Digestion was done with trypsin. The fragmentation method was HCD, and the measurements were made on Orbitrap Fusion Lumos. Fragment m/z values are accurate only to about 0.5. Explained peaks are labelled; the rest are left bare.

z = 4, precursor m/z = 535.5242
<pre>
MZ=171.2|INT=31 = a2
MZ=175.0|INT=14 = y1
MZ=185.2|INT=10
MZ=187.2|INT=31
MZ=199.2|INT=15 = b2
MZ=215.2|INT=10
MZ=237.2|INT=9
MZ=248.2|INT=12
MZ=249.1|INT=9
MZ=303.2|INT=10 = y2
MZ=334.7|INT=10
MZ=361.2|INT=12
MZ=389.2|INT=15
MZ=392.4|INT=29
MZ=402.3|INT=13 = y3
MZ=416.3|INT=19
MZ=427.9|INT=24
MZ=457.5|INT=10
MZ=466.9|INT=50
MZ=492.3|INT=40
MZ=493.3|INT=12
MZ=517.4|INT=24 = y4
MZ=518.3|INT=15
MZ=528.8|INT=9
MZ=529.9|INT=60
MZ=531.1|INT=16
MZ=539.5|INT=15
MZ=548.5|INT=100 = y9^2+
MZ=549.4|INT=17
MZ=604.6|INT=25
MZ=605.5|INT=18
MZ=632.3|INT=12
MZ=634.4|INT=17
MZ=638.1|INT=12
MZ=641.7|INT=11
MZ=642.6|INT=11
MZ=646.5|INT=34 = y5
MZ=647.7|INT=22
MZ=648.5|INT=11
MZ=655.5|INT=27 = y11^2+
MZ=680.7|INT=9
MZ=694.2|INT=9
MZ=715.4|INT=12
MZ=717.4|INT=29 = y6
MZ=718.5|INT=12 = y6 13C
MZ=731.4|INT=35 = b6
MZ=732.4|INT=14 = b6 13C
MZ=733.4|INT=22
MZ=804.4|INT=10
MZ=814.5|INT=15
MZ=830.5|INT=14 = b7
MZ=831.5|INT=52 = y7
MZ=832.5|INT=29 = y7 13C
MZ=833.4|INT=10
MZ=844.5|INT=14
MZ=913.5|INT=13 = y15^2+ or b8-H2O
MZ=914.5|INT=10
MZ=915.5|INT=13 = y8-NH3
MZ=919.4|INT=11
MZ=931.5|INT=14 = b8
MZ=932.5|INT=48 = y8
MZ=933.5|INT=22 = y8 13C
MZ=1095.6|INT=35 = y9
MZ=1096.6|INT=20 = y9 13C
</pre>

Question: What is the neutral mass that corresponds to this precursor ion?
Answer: In daltons, 2138.068, from (m/z − 1.00728) × 4.

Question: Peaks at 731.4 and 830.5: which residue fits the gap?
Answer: The residue mass of valine (V) is 99.1, which matches the gap of 99.1.

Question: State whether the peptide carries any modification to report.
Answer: Yes, it carries carbamidomethylation on C5.

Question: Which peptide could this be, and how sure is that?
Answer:
1) VVDKC(cam)EVTIYTNAEDVKR (99%)

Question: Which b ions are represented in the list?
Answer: b2, b6, b7 and b8.

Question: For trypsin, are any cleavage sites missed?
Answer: 2, C-terminal to K4 and K17.